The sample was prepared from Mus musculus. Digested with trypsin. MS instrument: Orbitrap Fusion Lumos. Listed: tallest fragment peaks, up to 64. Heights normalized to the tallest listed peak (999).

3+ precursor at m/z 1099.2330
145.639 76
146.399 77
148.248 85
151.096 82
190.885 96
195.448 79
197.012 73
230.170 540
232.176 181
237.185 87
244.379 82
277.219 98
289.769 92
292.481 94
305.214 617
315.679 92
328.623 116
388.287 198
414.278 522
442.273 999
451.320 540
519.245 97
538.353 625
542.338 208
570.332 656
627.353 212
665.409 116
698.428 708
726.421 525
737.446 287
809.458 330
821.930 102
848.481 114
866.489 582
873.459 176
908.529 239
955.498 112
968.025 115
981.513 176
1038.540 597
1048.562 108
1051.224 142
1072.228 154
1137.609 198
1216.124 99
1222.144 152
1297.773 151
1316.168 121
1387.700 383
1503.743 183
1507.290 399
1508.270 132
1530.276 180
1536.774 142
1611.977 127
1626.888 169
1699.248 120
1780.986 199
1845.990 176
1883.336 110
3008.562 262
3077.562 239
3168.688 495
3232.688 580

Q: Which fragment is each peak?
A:
* 305.214 = cleaved tag
* 414.278 = a1
* 442.273 = b1
* 451.320 = y1
* 538.353 = y2
* 542.338 = a2
* 570.332 = b2
* 627.353 = b3
* 698.428 = a4
* 726.421 = b4
* 737.446 = y4
* 809.458 = b5-CH4SO
* 848.481 = y5-H2O
* 866.489 = y5
* 873.459 = b5
* 908.529 = b6-CH4SO
* 955.498 = b6-NH3
* 968.025 = y12 2+
* 981.513 = y6
* 1038.540 = y7
* 1137.609 = y8
* 1387.700 = y10

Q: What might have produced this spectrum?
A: [TMTpro]-HQGVM[Oxidation]VGM[Oxidation]GQK[TMTpro]DSYVGDEAQSK[TMTpro] (prob. 0.99)

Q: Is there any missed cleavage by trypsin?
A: Count: 1. Location: after K11.

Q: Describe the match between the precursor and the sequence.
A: The mass error is -0.7 ppm, as the calculated m/z is 1099.2338.

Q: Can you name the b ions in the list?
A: b1, b2, b3, b4 and b5.